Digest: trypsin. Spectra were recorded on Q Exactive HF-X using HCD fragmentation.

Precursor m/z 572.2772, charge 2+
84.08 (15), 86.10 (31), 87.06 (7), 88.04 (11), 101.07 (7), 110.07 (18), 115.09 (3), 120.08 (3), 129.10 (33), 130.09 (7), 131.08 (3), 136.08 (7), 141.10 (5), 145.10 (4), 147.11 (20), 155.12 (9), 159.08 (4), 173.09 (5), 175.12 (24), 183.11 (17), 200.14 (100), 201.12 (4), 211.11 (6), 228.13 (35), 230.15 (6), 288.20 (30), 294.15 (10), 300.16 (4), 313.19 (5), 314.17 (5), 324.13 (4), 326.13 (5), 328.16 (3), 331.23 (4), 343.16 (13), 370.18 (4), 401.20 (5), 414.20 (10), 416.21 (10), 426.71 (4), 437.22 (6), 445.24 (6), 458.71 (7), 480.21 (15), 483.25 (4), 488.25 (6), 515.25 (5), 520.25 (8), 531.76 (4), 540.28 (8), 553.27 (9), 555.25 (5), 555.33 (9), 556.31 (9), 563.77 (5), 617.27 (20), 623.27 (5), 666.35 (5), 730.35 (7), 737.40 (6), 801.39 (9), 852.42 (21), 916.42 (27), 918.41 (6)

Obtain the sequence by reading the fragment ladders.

Precursor m/z 572.2772 at 2+ works out to 1142.540 Da neutral mass.

Beginning at water plus a proton (19.018), read the y ions from the C-terminus:
y1 147.11: +128.09 = K
y2 294.15: +147.04 = M(+15.99)
y? 480.21: +186.06 = a gap (could be W, or A + D, or E + G, in either order)
y? 617.27: +137.06 = H
y? 730.35: +113.08 = L/I
y? 801.39: +71.04 = A
y? 916.42: +115.03 = D
The gap from the last y ion to the whole peptide (MH+) is 227.13, which corresponds to a gap (could be A + R, or L/I + N, or Q + V, in either order)

Stepping through the b ions from the N-terminus, beginning from a proton (1.007):
b2 228.13: +227.12 = a gap (could be A + R, or L/I + N, or Q + V, in either order)
b3 343.16: +115.03 = D
b4 414.20: +71.04 = A

These steps get as far as <227.12>DALH<186.06>M(ox)K, leaving the gaps open. Each L may be isoleucine.

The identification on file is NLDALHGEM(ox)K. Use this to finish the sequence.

227.12: NL, 227.127 by calculation
186.06: GE, 186.064 by calculation
Its calculated mass is 1142.539 Da, and the precursor gives 1142.540.

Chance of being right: 99%
Annotation: 84.08 is immonium K-NH3, 86.10 is immonium L/I, 87.06 is a1+, 88.04 is immonium D, 110.07 is immonium H, 129.10 is y1-H2O+, 130.09 is y1-NH3+, 147.11 is y1+, 200.14 is a2+, 211.11 is b2-NH3+, 228.13 is b2+, 230.15 is y2-CH4SO+, 294.15 is y2+, 300.16 is internal LDA, 324.13 is internal HGE, 326.13 is b3-NH3+, 343.16 is b3+, 401.20 is y7++, 414.20 is b4+, 416.21 is y4-CH4SO+, 426.71 is y8-CH4SO++, 437.22 is internal DALH, 458.71 is y8++, 480.21 is y4+, 483.25 is y9-CH4SO++, 515.25 is y9++, 540.28 is precursor-CH4SO++, 553.27 is y5-CH4SO+, 563.77 is precursor-NH3++, 617.27 is y5+, 666.35 is y6-CH4SO+, 730.35 is y6+, 737.40 is y7-CH4SO+, 801.39 is y7+, 852.42 is y8-CH4SO+, 916.42 is y8+